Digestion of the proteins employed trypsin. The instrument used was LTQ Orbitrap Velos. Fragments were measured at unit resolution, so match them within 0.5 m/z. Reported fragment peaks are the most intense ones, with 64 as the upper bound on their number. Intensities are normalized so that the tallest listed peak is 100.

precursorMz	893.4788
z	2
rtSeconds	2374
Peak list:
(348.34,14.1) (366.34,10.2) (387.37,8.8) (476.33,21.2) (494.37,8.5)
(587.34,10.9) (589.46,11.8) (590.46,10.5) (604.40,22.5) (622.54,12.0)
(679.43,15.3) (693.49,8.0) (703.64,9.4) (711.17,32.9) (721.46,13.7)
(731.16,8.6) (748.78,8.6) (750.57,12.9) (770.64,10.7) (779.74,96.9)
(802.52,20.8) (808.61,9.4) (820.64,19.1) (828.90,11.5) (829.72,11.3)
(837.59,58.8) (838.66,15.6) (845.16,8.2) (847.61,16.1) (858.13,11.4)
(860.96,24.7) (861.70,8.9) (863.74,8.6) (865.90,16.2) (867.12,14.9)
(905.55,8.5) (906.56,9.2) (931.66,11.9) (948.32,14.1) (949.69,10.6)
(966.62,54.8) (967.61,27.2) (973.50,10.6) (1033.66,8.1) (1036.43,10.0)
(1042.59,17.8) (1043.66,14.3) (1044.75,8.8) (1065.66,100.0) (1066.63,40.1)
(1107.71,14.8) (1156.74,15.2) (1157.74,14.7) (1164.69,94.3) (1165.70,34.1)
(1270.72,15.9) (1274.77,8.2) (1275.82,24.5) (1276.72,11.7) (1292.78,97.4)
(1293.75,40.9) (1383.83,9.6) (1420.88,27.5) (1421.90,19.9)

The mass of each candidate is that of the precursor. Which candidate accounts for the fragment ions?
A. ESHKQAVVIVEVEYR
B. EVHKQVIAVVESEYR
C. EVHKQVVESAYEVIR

C fits best. b and y ions that find a matching peak: 1 for A, 13 for B and 21 for C.

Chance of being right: 0.99
Ions assigned: 348.34 -> b3-H2O; 366.34 -> b3; 387.37 -> y3; 476.33 -> b4-H2O; 494.37 -> b4; 604.40 -> b5-H2O; 622.54 -> b5; 679.43 -> y5; 693.49 -> a6; 711.17 -> y12 2+; 721.46 -> b6; 750.57 -> y6; 779.74 -> y13 2+; 802.52 -> b7-H2O; 820.64 -> b7; 837.59 -> y7; 838.66 -> y7 isotope; 931.66 -> b8-H2O; 949.69 -> b8; 966.62 -> y8; 967.61 -> y8 isotope; 1065.66 -> y9; 1066.63 -> y9 isotope; 1107.71 -> b10; 1164.69 -> y10; 1165.70 -> y10 isotope; 1270.72 -> b11; 1274.77 -> y11-H2O; 1292.78 -> y11; 1293.75 -> y11 isotope; 1420.88 -> y12; 1421.90 -> y12 isotope